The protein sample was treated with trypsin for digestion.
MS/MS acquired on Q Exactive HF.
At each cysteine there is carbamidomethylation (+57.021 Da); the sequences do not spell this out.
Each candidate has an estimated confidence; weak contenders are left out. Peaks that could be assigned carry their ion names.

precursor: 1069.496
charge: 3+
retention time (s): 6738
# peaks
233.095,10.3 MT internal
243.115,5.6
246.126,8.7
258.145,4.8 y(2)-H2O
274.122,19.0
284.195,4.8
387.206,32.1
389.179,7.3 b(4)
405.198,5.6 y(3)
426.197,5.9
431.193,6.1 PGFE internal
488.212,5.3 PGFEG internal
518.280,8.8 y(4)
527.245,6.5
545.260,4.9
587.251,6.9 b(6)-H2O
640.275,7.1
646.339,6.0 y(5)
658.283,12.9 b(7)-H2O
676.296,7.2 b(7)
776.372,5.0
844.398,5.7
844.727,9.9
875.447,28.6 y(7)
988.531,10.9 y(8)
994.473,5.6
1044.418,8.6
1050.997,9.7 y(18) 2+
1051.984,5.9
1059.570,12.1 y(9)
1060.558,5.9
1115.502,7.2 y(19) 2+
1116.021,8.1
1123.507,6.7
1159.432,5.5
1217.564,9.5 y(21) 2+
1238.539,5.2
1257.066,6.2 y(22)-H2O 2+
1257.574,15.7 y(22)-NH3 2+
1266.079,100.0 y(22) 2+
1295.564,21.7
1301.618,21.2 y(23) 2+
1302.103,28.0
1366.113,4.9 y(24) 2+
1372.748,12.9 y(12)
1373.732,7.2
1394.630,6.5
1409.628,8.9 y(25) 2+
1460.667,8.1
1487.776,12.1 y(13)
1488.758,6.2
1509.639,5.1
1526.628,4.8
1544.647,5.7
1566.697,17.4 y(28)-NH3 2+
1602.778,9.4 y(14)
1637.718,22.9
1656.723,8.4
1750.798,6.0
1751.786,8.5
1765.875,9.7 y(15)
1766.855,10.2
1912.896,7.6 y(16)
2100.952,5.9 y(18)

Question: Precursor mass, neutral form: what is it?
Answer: Computed: 3205.466 Da. Method: (m/z − 1.00728) × 3.

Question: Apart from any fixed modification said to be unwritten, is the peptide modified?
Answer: No modification to report.

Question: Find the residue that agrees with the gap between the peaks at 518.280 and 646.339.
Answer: Difference 128.059, in line with glutamine (Q) (residue mass 128.059).

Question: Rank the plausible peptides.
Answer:
  GVMTSEAPGFEGMFYDDANKAITQQLEEK | 99%
Likely co-fragmented peptide: CLLIAGDVGDEAFCNDIVR (2+), giving 274.122 -> b(2) | 387.206 -> b(3) | 776.372 -> y(6) | 994.473 -> y(8) | 1238.539 -> y(10) | 1295.564 -> y(11) | 1394.630 -> y(12) | 1637.718 -> y(15) | 1750.798 -> y(16)